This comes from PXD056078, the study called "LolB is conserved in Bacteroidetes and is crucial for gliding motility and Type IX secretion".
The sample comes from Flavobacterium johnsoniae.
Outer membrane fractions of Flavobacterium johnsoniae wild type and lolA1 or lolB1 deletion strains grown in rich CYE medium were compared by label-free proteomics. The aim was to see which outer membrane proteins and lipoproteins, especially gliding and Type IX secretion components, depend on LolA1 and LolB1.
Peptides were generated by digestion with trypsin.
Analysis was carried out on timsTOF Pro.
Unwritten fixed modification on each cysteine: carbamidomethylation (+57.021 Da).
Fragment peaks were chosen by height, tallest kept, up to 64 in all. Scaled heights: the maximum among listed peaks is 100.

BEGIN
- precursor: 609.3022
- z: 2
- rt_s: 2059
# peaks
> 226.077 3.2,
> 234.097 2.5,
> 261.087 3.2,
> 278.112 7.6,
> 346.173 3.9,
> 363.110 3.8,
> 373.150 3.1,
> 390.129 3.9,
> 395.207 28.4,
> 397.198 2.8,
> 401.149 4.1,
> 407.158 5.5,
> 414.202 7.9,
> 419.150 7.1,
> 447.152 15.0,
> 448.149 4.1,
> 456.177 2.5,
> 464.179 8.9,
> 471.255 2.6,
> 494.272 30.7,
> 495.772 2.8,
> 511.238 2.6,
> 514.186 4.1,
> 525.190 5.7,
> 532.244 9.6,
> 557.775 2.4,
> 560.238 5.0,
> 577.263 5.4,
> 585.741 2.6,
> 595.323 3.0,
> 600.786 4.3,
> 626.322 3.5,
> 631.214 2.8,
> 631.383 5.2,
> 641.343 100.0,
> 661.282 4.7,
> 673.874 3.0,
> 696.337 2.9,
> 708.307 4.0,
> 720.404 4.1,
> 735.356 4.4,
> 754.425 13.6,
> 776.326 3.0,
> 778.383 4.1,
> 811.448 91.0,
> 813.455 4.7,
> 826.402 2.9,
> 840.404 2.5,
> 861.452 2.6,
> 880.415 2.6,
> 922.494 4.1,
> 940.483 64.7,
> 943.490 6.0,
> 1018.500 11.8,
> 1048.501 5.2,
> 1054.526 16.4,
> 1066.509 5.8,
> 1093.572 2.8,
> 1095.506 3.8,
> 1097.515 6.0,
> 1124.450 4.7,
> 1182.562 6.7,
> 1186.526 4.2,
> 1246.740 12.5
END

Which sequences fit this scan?
YNEGIFVGYR (99%)

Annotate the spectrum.
y3 at 395.207, y4 at 494.272, y5 at 641.343, y6 at 754.425, y7 at 811.448, y8 at 940.483, y9 at 1054.526, b2 at 278.112, b3 at 407.158, b4 at 464.179, b5 at 577.263, b8 at 880.415, y8-H2O at 922.494, b2-NH3 at 261.087, b3-NH3 at 390.129, b4-NH3 at 447.152, b5-NH3 at 560.238, prec-NH3 2+ at 600.786, internal NEGI at 414.202

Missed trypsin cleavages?
Count: 0.

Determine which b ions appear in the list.
b2, b3, b4, b5 and b8.